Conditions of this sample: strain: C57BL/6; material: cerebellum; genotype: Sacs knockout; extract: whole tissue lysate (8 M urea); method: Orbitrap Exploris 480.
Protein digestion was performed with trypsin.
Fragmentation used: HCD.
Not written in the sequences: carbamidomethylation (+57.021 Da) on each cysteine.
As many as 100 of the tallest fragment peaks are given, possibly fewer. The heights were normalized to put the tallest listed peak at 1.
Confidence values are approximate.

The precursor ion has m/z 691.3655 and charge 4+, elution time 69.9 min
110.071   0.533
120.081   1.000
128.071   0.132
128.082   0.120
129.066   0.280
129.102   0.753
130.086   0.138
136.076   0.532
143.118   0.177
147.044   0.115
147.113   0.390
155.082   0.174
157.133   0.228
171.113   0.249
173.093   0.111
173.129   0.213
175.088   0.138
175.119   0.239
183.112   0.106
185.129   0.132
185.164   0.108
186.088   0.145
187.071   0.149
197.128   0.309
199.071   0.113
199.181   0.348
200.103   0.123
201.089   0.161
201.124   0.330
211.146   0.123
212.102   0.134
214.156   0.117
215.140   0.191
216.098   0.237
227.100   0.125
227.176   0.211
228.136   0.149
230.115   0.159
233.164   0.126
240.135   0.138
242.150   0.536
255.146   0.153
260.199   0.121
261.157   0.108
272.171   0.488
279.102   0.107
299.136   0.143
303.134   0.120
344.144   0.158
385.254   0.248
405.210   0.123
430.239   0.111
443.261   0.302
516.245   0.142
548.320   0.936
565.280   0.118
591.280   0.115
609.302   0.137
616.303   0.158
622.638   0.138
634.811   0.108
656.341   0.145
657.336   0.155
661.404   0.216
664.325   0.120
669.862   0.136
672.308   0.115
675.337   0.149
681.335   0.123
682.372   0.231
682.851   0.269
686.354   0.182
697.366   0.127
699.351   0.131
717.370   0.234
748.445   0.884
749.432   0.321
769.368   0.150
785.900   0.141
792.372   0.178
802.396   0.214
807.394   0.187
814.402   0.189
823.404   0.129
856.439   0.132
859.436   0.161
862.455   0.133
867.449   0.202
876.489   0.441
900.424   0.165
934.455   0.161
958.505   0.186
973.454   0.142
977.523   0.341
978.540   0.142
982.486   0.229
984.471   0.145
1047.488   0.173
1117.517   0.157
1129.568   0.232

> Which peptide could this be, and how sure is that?
GAIFDGIQRPLSDISSQTQSIYIPR
Reliability: very strong, 99%
Other possibilities: nothing close

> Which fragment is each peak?
y1+ = 175.119, y2+ = 272.171, y3+ = 385.254, y4+ = 548.320, y5+ = 661.404, y6+ = 748.445, y7+ = 876.489, y8+ = 977.523, b2+ = 129.066, b3+ = 242.150, b8+ = 802.396, b9+ = 958.505, b15++ = 785.900, y2-NH3+ = 255.146, y7-NH3++ = 430.239, b7-H2O+ = 656.341, a3+ = 214.156, immonium F = 120.081, immonium Y = 136.076

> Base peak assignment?
The signal at m/z 120.081 is annotated immonium F: the immonium ion of phenylalanine.

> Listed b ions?
b2, b3, b8, b9 and b15.

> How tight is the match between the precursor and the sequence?
Theoretical m/z = 691.3672, thus error = -2.5 ppm.